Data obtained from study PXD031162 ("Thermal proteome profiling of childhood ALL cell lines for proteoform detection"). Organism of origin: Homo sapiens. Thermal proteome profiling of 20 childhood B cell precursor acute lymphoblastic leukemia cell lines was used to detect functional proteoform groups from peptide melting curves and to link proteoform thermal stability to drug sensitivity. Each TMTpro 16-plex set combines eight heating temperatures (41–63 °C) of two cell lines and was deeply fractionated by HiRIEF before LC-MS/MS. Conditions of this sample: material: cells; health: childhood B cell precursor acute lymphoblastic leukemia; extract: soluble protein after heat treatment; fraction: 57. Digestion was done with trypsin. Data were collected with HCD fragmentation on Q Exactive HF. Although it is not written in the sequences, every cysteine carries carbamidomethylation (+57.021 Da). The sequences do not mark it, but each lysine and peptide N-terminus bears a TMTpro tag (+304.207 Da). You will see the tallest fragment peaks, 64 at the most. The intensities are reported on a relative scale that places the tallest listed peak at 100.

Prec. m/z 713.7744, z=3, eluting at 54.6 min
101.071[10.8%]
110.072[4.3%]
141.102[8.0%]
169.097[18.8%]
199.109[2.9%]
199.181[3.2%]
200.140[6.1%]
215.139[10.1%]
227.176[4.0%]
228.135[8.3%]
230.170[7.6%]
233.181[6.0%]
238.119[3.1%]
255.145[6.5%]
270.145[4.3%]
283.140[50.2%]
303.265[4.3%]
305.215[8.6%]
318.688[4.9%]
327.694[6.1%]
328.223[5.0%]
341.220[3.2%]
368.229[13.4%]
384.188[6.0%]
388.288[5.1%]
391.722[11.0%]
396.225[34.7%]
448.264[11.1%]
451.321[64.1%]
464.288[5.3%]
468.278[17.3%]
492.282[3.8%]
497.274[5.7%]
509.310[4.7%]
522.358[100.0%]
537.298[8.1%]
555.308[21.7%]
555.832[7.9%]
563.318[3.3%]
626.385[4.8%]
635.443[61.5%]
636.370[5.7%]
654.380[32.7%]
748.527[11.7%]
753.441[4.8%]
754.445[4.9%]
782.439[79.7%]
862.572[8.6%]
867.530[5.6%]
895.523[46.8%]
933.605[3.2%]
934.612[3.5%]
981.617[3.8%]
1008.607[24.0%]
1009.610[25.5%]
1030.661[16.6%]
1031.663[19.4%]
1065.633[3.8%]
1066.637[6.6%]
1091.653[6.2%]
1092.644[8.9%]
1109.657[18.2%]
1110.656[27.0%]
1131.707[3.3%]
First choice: YSVQLLTPANLLAK (confident)
Modified residues: only the fixed ones
Precursor mass error: +2.5 ppm
Bonds covered: 13 of 13
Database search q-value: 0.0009
Measured neutral mass: 2138.301 Da
Order not fixed by the main ion series: none
Peak annotations: 101.071 (imm(Q)) | 141.102 (int(PA-CO)) | 169.097 (int(PA)) | 199.109 (int(TP)) | 199.181 (int(LL-CO)) | 200.140 (int(VQ-CO)) | 215.139 (int(LT)) | 227.176 (int(LL)) | 228.135 (int(VQ)) | 270.145 (int(TPA)) | 283.140 (int(PAN)) | 305.215 (intact tag) | 328.223 (int(LLT)) | 341.220 (int(VQL)) | 384.188 (int(TPAN)) | 396.225 (int(PANL)) | 451.321 (y(1)) | 468.278 (b(1)) | 509.310 (int(PANLL)) | 522.358 (y(2)) | 537.298 (b(2)-H2O) | 555.308 (b(2)) | 626.385 (a(3)) | 635.443 (y(3)) | 636.370 (b(3)-H2O) | 654.380 (b(3)) | 748.527 (y(4)) | 754.445 (a(4)) | 782.439 (b(4)) | 862.572 (y(5)) | 867.530 (a(5)) | 895.523 (b(5)) | 933.605 (y(6)) | 934.612 (y(6) isotope) | 1008.607 (b(6)) | 1009.610 (b(6) isotope) | 1030.661 (y(7)) | 1031.663 (y(7) isotope) | 1091.653 (b(7)-H2O) | 1109.657 (b(7)) | 1131.707 (y(8))